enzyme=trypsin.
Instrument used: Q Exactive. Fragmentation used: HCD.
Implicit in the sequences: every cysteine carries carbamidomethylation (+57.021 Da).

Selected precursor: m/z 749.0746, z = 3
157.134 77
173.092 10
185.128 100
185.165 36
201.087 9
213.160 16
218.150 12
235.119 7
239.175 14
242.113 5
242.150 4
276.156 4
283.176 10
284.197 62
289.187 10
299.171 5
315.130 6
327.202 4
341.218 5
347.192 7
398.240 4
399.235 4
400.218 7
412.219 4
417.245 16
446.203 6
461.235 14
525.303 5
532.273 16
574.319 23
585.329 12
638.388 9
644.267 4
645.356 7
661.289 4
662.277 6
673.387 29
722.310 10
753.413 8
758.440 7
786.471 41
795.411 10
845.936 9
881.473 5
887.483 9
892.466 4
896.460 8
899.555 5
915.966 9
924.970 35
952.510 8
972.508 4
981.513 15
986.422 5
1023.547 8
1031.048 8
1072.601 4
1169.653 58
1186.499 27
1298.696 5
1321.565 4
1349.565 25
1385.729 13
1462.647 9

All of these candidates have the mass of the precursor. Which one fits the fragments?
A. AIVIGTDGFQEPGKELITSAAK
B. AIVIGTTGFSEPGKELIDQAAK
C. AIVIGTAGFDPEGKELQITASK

Candidate B, AIVIGTTGFSEPGKELIDQAAK. Matched ions (b and y): 9 for A, 20 for B and 7 for C.

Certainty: firm
Assignments: 157.134 a2 | 185.128 b2 | 185.165 internal IV-28 | 213.160 internal IV | 218.150 y2 | 283.176 internal PGK | 284.197 b3 | 289.187 y3 | 315.130 internal DQA | 399.235 y4-18 | 400.218 y4-17 | 412.219 internal EPGK | 417.245 y4 | 525.303 internal PGKEL | 532.273 y5 | 585.329 y11^2+ | 638.388 b7-18 | 645.356 y6 | 758.440 y7 | 795.411 y15^2+ | 845.936 y16^2+ | 887.483 y8 | 896.460 y17^2+ | 915.966 y18-18^2+ | 924.970 y18^2+ | 972.508 y19-18^2+ | 981.513 y19^2+ | 1031.048 y20^2+ | 1072.601 y10 | 1169.653 y11 | 1298.696 y12 | 1385.729 y13
Likely also present: AEYTPHVDTGDYIIVINAEK (3+), giving 201.087 b2 | 276.156 y2 | 347.192 y3 | 461.235 y4 | 574.319 y5 | 673.387 y6 | 786.471 y7 | 899.555 y8 | 1186.499 b11 | 1349.565 b12 | 1462.647 b13